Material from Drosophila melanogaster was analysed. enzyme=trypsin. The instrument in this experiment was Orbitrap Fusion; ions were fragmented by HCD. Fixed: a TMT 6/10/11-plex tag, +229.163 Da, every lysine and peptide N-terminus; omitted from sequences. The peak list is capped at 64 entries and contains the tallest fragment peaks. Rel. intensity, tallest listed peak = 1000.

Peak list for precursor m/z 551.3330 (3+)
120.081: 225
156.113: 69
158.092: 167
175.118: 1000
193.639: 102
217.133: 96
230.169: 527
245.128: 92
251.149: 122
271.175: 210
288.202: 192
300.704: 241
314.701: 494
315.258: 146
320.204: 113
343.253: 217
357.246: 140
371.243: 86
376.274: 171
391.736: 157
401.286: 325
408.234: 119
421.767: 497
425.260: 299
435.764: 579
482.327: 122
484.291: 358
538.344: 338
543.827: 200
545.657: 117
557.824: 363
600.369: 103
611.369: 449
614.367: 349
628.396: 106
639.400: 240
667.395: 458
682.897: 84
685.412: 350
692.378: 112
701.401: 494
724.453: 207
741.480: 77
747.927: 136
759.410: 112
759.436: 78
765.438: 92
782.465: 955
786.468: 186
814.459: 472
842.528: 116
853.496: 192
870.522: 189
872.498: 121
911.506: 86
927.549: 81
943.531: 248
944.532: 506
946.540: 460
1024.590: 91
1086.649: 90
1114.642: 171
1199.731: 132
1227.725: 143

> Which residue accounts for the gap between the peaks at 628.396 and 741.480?
A residue mass of 113.084, that of leucine or isoleucine (L/I), matches the observed gap of 113.084.

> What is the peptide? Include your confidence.
RIELEPFLHLR - very strong

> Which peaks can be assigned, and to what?
F immonium (120.081); y1-17 (158.092); y1 (175.118); b1^2+ (193.639); internal PF-28 (217.133); cleaved tag (230.169); internal PF (245.128); internal LH (251.149); y2-17 (271.175); y2 (288.202); b3^2+ (314.701); b4^2+ (371.243); y6^2+ (391.736); y3-17 (408.234); y3 (425.260); b5^2+ (435.764); b2-17 (482.327); b6^2+ (484.291); y4 (538.344); prec-17^3+ (545.657); b7^2+ (557.824); b3-17 (611.369); b8^2+ (614.367); b3 (628.396); b9^2+ (682.897); y5 (685.412); b4-17 (724.453); b4 (741.480); y6-17 (765.438); y6 (782.465); a5 (842.528); b5-17 (853.496); b5 (870.522); y7 (911.506); y8 (1024.590); a7 (1086.649); b7 (1114.642); a8 (1199.731); b8 (1227.725)

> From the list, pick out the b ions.
b1, b3, b4, b5, b6, b7, b8 and b9.